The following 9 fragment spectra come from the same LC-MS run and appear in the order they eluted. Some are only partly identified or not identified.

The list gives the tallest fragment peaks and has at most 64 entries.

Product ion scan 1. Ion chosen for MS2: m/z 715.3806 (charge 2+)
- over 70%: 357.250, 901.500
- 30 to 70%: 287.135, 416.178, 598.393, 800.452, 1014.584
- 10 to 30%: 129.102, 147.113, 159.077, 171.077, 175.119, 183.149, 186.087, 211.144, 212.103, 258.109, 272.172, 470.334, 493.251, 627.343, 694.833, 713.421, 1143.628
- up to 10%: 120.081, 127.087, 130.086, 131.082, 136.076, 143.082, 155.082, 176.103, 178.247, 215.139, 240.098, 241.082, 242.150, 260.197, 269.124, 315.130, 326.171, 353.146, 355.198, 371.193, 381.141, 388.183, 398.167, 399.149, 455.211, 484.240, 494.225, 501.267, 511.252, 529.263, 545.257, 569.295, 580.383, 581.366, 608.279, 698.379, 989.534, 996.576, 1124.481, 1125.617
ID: TGQQ[Deamidated]LTSDQLPIK
Reliability: 99%
Formula: C61H104N16O23
Intensity explained: 76%
Organism: Homo sapiens
Assignments: 147.113 y1 | 260.197 y2 | 357.250 y3 | 470.334 y4 | 598.393 y5 | 713.421 y6 | 800.452 y7 | 901.500 y8 | 1014.584 y9 | 1143.628 y10 | 159.077 b2 | 287.135 b3 | 416.178 b4 | 529.263 b5 | 129.102 y1-H2O | 130.086 y1-NH3 | 581.366 y5-NH3 | 996.576 y9-H2O | 1125.617 y10-H2O | 627.343 y11-H2O++ | 269.124 b3-H2O | 398.167 b4-H2O | 399.149 b4-NH3 | 511.252 b5-H2O | 131.082 a2 | 388.183 a4 | 501.267 a5 | 183.149 int LP-CO | 186.087 int GQ | 211.144 int LP | 215.139 int LT | 242.150 int QL | 258.109 int QQ[Deamidated] | 315.130 int GQQ[Deamidated] | 371.193 int QQ[Deamidated]L

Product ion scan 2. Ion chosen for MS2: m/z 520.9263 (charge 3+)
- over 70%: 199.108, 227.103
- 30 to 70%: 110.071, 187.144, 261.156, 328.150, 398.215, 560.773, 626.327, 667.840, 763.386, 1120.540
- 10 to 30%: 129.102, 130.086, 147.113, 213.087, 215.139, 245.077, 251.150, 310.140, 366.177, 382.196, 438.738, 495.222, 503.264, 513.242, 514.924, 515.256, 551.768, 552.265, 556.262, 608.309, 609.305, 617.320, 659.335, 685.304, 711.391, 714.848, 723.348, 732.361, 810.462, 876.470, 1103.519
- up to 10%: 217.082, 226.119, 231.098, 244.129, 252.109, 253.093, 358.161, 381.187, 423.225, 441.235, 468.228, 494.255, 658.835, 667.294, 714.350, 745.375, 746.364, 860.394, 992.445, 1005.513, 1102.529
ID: no reliable match

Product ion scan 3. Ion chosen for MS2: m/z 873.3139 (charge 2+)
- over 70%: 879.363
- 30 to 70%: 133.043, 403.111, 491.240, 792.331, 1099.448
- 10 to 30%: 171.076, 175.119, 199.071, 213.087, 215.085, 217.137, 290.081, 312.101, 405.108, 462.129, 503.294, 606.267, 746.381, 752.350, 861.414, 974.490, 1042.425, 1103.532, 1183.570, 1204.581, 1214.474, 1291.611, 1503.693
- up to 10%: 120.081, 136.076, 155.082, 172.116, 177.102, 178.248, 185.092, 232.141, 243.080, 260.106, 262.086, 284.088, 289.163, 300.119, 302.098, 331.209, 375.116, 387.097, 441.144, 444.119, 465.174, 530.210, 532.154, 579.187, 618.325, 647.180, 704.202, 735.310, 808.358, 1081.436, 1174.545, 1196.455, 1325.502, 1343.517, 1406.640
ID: C[Pyro-carbamidomethyl]VC[Carbamidomethyl]EDGYSGEDC[Carbamidomethyl]GVR
Reliability: 75%
Assignments: 175.119 y1 | 331.209 y3 | 491.240 y4 | 606.267 y5 | 735.310 y6 | 792.331 y7 | 879.363 y8 | 1042.425 y9 | 1099.448 y10 | 1214.474 y11 | 1343.517 y12 | 243.080 b2 | 403.111 b3 | 532.154 b4 | 647.180 b5 | 704.202 b6 | 1081.436 y10-H2O | 1196.455 y11-H2O | 1325.502 y12-H2O | 215.085 a2 | 375.116 a3 | 260.106 int VC[Carbamidomethyl] | 262.086 int C[Carbamidomethyl]E-CO | 284.088 int EDG-H2O | 290.081 int C[Carbamidomethyl]E | 302.098 int EDG | 387.097 int C[Carbamidomethyl]ED-H2O | 405.108 int C[Carbamidomethyl]ED | 462.129 int C[Carbamidomethyl]EDG | 133.043 imm(C(cam)) | 136.076 imm(Y)

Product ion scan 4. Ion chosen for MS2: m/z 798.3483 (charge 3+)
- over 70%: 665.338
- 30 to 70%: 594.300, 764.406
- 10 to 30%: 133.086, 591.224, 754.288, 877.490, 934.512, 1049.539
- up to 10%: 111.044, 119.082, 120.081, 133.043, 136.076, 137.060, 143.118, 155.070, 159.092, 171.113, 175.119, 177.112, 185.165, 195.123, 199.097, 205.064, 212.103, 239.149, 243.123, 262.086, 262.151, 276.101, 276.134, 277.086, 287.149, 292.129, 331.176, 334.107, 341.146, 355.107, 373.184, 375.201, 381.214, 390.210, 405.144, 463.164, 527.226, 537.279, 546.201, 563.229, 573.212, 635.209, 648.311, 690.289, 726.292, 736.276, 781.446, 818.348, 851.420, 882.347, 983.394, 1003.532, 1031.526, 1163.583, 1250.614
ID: AGM[Oxidation]EWYQTC[Carbamidomethyl]SNN[Deamidated]GLVAGFQSR
Reliability: 98%
Formula: C101H149N29O35S2
Intensity explained: 82%
Organism: Homo sapiens
Assignments: 175.119 y1 | 262.151 y2 | 390.210 y3 | 537.279 y4 | 594.300 y5 | 665.338 y6 | 764.406 y7 | 877.490 y8 | 934.512 y9 | 1049.539 y10 | 1163.583 y11 | 1250.614 y12 | 276.101 b3 | 405.144 b4 | 591.224 b5 | 754.288 b6 | 882.347 b7 | 983.394 b8 | 373.184 y3-NH3 | 648.311 y6-NH3 | 1031.526 y10-H2O | 212.103 b3-CH4SO | 341.146 b4-CH4SO | 527.226 b5-CH4SO | 573.212 b5-H2O | 690.289 b6-CH4SO | 736.276 b6-H2O | 818.348 b7-CH4SO | 563.229 a5 | 726.292 a6 | 143.118 int GL-CO | 171.113 int GL | 205.064 int GM[Oxidation] | 262.086 int TC[Carbamidomethyl] | 276.134 int FQ | 277.086 int M[Oxidation]E | 292.129 int YQ | 334.107 int GM[Oxidation]E | 375.201 int VAGF | 463.164 int M[Oxidation]EW | 120.081 imm(F) | 133.043 imm(C(cam)) | 136.076 imm(Y) | 159.092 imm(W)

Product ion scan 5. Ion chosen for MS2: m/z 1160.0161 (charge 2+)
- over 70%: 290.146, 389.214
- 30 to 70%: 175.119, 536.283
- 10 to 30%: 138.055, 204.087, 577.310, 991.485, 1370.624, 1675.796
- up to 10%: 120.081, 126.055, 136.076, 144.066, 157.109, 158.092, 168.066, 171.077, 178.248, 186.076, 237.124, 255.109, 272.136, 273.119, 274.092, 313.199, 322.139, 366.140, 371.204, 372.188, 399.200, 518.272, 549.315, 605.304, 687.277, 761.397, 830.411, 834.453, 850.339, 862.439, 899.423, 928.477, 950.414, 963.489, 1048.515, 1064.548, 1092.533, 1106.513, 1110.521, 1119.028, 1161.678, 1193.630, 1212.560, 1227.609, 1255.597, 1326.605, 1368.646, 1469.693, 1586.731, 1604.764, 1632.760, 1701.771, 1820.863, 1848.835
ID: TYGVRPSTETYDVYC[Trioxidation]FVDR
Reliability: 90%
Formula: C101H147N25O36S
Intensity explained: 78%
Organism: Homo sapiens
Assignments: 175.119 y1 | 290.146 y2 | 389.214 y3 | 536.283 y4 | 687.277 y5 | 850.339 y6 | 322.139 b3 | 577.310 b5 | 761.397 b7 | 862.439 b8 | 991.485 b9 | 1092.533 b10 | 1255.597 b11 | 1370.624 b12 | 1469.693 b13 | 1632.760 b14 | 157.109 y1-H2O | 158.092 y1-NH3 | 272.136 y2-H2O | 273.119 y2-NH3 | 371.204 y3-H2O | 372.188 y3-NH3 | 518.272 y4-H2O | 237.124 a2 | 549.315 a5 | 834.453 a8 | 963.489 a9 | 1227.609 a11 | 1604.764 a14 | 313.199 int GVR | 120.081 imm(F) | 136.076 imm(Y)

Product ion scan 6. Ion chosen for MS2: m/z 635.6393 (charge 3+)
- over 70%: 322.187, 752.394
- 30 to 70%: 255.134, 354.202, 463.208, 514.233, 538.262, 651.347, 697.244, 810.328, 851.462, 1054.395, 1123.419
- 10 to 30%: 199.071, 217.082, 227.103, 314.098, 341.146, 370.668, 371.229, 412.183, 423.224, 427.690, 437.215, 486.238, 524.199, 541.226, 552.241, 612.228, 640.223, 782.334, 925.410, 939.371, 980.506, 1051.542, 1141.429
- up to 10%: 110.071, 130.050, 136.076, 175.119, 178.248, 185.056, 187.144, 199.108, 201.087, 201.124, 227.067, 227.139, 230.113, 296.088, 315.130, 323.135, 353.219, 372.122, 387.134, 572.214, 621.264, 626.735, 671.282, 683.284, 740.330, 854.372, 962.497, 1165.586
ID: [Delta:H(2)C(2)]-IDVC[Carbamidomethyl]PENAEVTLTDFR
Reliability: 85%
Intensity explained: 61%
Assignments: 175.119 y1 | 322.187 y2 | 437.215 y3 | 538.262 y4 | 651.347 y5 | 752.394 y6 | 851.462 y7 | 980.506 y8 | 1051.542 y9 | 1165.586 y10 | 255.134 b2 | 354.202 b3 | 514.233 b4 | 740.330 b6 | 854.372 b7 | 925.410 b8 | 962.497 y8-H2O | 227.139 a2 | 486.238 a4 | 199.071 int TD-H2O | 199.108 int PE-CO | 201.087 int AE | 201.124 int VT | 217.082 int TD | 227.103 int PE | 315.130 int ENA | 323.135 int PEN-H2O | 341.146 int PEN | 387.134 int C[Carbamidomethyl]PE | 412.183 int PENA | 541.226 int PENAE

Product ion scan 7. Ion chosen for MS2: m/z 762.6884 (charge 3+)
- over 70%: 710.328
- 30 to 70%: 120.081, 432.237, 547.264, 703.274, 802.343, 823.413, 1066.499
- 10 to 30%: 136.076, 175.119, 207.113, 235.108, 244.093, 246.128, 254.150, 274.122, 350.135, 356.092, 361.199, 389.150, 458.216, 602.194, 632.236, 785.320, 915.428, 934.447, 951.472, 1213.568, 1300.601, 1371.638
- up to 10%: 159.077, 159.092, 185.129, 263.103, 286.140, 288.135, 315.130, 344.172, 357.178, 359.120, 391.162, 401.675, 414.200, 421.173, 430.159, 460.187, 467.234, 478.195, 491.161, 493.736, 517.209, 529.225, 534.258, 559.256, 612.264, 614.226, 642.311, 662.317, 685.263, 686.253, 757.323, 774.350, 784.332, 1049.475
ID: C[Carbamidomethyl]LDQDAVIASFDQLYDAWR
Reliability: 99%
Formula: C101H148N26O33S
Intensity explained: 89%
Organism: Homo sapiens
Assignments: 175.119 y1 | 361.199 y2 | 432.237 y3 | 547.264 y4 | 710.328 y5 | 823.413 y6 | 951.472 y7 | 1066.499 y8 | 1213.568 y9 | 1300.601 y10 | 1371.638 y11 | 274.122 b2 | 389.150 b3 | 517.209 b4 | 632.236 b5 | 703.274 b6 | 802.343 b7 | 915.428 b8 | 344.172 y2-NH3 | 934.447 y7-NH3 | 467.234 y7-H2O++ | 1049.475 y8-NH3 | 614.226 b5-H2O | 685.263 b6-H2O | 686.253 b6-NH3 | 784.332 b7-H2O | 785.320 b7-NH3 | 246.128 a2 | 774.350 a7 | 159.077 int AS | 185.129 int IA | 207.113 int SF-CO | 235.108 int SF | 244.093 int DQ | 263.103 int FD | 286.140 int DAV | 315.130 int QDA | 350.135 int SFD | 357.178 int LDQ | 359.120 int DQD | 391.162 int FDQ | 414.200 int QDAV | 421.173 int ASFD | 430.159 int DQDA | 478.195 int SFDQ | 120.081 imm(F) | 136.076 imm(Y) | 159.092 imm(W)

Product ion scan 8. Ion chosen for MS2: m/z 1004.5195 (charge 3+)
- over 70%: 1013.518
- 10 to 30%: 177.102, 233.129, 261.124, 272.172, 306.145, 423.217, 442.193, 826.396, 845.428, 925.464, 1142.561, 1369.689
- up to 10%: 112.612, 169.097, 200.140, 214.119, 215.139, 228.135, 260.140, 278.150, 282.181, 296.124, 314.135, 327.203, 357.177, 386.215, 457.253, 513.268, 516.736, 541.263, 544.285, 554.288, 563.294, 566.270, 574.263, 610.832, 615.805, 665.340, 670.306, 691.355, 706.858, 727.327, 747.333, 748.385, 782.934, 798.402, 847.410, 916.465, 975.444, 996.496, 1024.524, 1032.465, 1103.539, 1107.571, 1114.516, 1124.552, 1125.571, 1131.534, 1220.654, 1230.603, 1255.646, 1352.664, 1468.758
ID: [Carbamidomethyl]-FTPSEQVEGVVVTLVNLEPAPGFSANPR
Reliability: 70%
Assignments: 272.172 y2 | 386.215 y3 | 457.253 y4 | 544.285 y5 | 691.355 y6 | 845.428 y8 | 423.217 y8++ | 916.465 y9 | 1013.518 y10 | 1142.561 y11 | 1255.646 y12 | 1369.689 y13 | 1468.758 y14 | 306.145 b2 | 747.333 b6 | 975.444 b8 | 1032.465 b9 | 1131.534 b10 | 1230.603 b11 | 996.496 y10-NH3 | 1124.552 y11-H2O | 1352.664 y13-NH3 | 1114.516 b10-NH3 | 177.102 a1 | 278.150 a2 | 1103.539 a10 | 169.097 int PA | 200.140 int QV-CO | 214.119 int VN | 215.139 int TL | 228.135 int QV | 296.124 int PSE-H2O | 314.135 int PSE | 327.203 int LVN | 357.177 int EQV | 442.193 int PSEQ | 541.263 int PSEQV | 574.263 int PGFSAN | 670.306 int PSEQVE

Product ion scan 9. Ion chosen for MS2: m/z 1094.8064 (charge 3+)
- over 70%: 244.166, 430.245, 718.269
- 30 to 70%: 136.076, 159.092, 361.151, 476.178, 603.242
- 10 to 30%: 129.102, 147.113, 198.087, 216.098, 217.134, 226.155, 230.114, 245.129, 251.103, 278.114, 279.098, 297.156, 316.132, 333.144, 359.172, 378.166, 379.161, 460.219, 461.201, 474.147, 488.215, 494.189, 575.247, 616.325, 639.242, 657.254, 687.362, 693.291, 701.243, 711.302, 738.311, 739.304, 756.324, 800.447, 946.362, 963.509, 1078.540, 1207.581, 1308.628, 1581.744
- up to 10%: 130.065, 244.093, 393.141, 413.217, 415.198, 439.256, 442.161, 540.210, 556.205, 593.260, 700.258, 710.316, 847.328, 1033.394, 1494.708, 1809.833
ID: YDYNTVPFNEDDPMSWTEDYLAWWPK
Reliability: 99%
Formula: C154H200N32O47S
Intensity explained: 77%
Organism: Homo sapiens
Assignments: 147.113 y1 | 244.166 y2 | 430.245 y3 | 616.325 y4 | 687.362 y5 | 800.447 y6 | 963.509 y7 | 1078.540 y8 | 1207.581 y9 | 1308.628 y10 | 1494.708 y11 | 1581.744 y12 | 1809.833 y14 | 279.098 b2 | 442.161 b3 | 556.205 b4 | 657.254 b5 | 756.324 b6 | 129.102 y1-H2O | 226.155 y2-H2O | 413.217 y3-NH3 | 639.242 b5-H2O | 738.311 b6-H2O | 251.103 a2 | 198.087 int NT-H2O | 216.098 int NT | 217.134 int PF-CO | 244.093 int NE | 245.129 int PF | 278.114 int YN | 316.132 int PMS | 359.172 int PFN | 361.151 int YNT-H2O | 379.161 int YNT | 393.141 int DYN | 474.147 int NEDD | 488.215 int PFNE | 494.189 int DYNT | 603.242 int PFNED | 718.269 int PFNEDD | 136.076 imm(Y) | 159.092 imm(W)

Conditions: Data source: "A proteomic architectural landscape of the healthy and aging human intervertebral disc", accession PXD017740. The sample under study is from Homo sapiens. Sample conditions: material: intervertebral disc; extract: 4M guanidine hydrochloride extract, tryptic peptides; fraction: high pH reversed-phase fraction 2. The enzyme used for digestion was trypsin. Peptides were fragmented with HCD and the spectra were recorded on Orbitrap Fusion Lumos.